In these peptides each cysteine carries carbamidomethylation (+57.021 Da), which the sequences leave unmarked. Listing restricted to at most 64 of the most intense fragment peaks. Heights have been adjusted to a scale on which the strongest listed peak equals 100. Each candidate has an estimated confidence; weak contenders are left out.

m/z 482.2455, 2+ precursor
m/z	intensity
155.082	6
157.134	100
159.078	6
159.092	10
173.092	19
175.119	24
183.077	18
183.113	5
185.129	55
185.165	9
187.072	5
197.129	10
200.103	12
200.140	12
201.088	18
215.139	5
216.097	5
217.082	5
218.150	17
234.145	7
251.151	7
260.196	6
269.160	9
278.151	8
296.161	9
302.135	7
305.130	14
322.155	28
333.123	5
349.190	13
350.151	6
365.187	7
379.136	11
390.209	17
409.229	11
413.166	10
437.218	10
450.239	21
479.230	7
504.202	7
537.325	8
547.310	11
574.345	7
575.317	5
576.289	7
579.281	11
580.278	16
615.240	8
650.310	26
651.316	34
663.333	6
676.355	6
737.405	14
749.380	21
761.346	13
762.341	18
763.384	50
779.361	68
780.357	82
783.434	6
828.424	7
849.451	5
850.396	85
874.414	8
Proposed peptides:
#1 IAEAETMAK	0.99
PTMs: none
Elemental formula: C40H70N10O15S
Error: +2.2 ppm
Explained intensity: 44%
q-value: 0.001
Observed mass: 962.476 Da
Fragment ions: 157.13 a2, 850.40 y8, 779.36 y7, 185.13 b2, 450.24 y4, 173.09 int. AE-CO, 762.34 y7-NH3, 201.09 int. AE, 183.08 int. AE-H2O, 218.15 y2, 761.35 y7-H2O, 349.19 y3, 200.14 y2-H2O, 579.28 y5, 296.16 b3-H2O, 302.14 int. AET

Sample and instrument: Origin (species): Nicotiana benthamiana. Conditions of this sample: material: leaf; treatment: vehicle (DMSO). The digest was prepared with trypsin. Instrument: Q Exactive (fragmentation by HCD).